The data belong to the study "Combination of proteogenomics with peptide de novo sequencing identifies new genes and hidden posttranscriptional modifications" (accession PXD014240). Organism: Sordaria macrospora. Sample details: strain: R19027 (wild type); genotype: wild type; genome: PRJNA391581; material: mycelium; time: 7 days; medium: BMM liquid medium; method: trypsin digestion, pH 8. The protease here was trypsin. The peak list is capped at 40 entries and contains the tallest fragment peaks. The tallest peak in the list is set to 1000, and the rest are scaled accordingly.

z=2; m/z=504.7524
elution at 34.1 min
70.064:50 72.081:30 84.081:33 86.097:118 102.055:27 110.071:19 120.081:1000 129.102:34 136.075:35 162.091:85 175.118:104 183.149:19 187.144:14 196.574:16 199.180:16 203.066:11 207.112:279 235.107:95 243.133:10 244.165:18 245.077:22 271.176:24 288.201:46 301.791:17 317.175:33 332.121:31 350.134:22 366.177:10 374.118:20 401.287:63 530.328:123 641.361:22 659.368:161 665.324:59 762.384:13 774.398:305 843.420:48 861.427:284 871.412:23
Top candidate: FSDEEIIR (99%)
Modifications: none | Calculated mass: 1007.4924 Da | Backbone bonds with an ion: 7 of 7 | Protein's organism: Sordaria macrospora | Cleavage: one end was not made by the enzyme | Stretches of unproven order: none
Matched peaks:
70.064:50(n/a) 72.081:30(n/a) 84.081:33(n/a) 86.097:118(immonium L/I) 102.055:27(immonium E) 110.071:19(n/a) 120.081:1000(immonium F) 129.102:34(n/a) 136.075:35(n/a) 162.091:85(n/a) 175.118:104(y1) 183.149:19(n/a) 187.144:14(n/a) 196.574:16(n/a) 199.180:16(n/a) 203.066:11(SD internal) 207.112:279(a2) 235.107:95(b2) 243.133:10(EI internal) 244.165:18(n/a) 245.077:22(DE internal) 271.176:24(y2-NH3) 288.201:46(y2) 301.791:17(n/a) 317.175:33(n/a) 332.121:31(b3-H2O) 350.134:22(b3) 366.177:10(n/a) 374.118:20(DEE internal) 401.287:63(y3) 530.328:123(y4) 641.361:22(y5-H2O) 659.368:161(y5) 665.324:59(n/a) 762.384:13(n/a) 774.398:305(y6) 843.420:48(y7-H2O) 861.427:284(y7) 871.412:23(n/a)